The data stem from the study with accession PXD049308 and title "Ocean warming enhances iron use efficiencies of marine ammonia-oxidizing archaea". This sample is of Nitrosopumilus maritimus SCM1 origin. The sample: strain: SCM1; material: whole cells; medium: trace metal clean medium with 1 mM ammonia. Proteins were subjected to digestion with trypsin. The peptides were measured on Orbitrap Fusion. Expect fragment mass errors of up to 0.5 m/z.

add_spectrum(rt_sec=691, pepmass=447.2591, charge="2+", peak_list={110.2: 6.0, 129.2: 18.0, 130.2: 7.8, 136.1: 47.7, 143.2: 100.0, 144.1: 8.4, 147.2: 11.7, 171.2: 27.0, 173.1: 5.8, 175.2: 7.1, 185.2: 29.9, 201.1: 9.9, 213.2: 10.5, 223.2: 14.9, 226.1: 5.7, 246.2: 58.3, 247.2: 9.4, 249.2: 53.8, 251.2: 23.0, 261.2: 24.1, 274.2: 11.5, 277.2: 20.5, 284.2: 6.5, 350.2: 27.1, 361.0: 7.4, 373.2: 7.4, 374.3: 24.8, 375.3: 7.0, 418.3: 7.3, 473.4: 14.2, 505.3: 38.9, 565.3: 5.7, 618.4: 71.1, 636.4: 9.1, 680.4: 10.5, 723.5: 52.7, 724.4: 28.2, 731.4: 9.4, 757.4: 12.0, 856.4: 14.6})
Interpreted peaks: 147.2: y1 | 261.2: y2 | 374.3: y3 | 473.4: y4 | 636.4: y5 | 723.5: y6 | 171.2: b2 | 129.2: y1-H2O | 143.2: a2 | 136.1: Y immonium | 375.3: y3+i | 724.4: y6+i
Ranking:
  AVSYVLNK	99%
Modified residues: none
Theoretical neutral mass: 892.5018 Da
Precursor error: +2.0 ppm
Taxon: Nitrosopumilus maritimus